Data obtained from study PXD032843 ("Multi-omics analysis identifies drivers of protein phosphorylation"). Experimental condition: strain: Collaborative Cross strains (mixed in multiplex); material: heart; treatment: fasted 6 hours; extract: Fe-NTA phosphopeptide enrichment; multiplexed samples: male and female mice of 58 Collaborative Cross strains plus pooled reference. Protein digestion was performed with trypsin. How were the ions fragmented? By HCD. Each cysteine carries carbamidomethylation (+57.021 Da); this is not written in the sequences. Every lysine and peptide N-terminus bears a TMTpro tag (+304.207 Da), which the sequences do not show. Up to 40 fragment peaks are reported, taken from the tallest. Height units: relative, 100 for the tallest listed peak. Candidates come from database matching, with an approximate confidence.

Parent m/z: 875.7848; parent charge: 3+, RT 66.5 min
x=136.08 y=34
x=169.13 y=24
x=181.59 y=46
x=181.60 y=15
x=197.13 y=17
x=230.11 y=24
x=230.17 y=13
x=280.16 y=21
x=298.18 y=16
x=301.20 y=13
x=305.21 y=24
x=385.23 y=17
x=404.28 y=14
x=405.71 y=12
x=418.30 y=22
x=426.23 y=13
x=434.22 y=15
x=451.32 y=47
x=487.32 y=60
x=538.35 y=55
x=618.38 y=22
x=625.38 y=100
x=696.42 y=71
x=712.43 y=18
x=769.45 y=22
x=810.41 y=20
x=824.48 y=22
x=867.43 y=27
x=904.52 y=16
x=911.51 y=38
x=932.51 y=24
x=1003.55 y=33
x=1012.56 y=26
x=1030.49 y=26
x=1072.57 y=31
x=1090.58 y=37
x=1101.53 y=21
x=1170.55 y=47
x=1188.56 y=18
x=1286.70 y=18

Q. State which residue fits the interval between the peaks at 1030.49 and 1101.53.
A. The gap equals 71.04 and corresponds to alanine (A), which has a residue mass of 71.04.

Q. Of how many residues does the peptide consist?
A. The peptide is 19 residues long.

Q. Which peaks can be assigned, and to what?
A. [(451.32, "y1"), (538.35, "y2"), (625.38, "y3"), (696.42, "y4"), (824.48, "y5"), (911.51, "y6"), (1012.56, "y7"), (418.30, "b1"), (810.41, "b4"), (867.43, "b5"), (1030.49, "b6"), (1101.53, "b7"), (1188.56, "b8"), (487.32, "b2-H3PO4"), (712.43, "b4-H3PO4"), (769.45, "b5-H3PO4"), (932.51, "b6-H3PO4"), (1003.55, "b7-H3PO4"), (1090.58, "b8-H3PO4"), (1170.55, "b8-H2O"), (1286.70, "b10-H3PO4"), (169.13, "internal-PV-CO"), (197.13, "internal-PV"), (230.11, "internal-TQ"), (280.16, "internal-PVT-H2O"), (298.18, "internal-PVT"), (426.23, "internal-PVTQ"), (136.08, "imm(Y)"), (305.21, "cleaved tag")]

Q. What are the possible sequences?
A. LS[+79.9663]PQGYASPVTQTSQASSK
Assignment confidence: 99%
Lower-ranked matches: none

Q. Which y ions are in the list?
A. y1, y2, y3, y4, y5, y6 and y7.

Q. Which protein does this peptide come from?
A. Transcription factor GATA-4 (Gata4, Q08369), residues 404 to 422.

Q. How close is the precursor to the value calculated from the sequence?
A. The error is -0.7 ppm, given a calculated m/z of 875.7854.

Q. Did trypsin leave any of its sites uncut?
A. None were missed.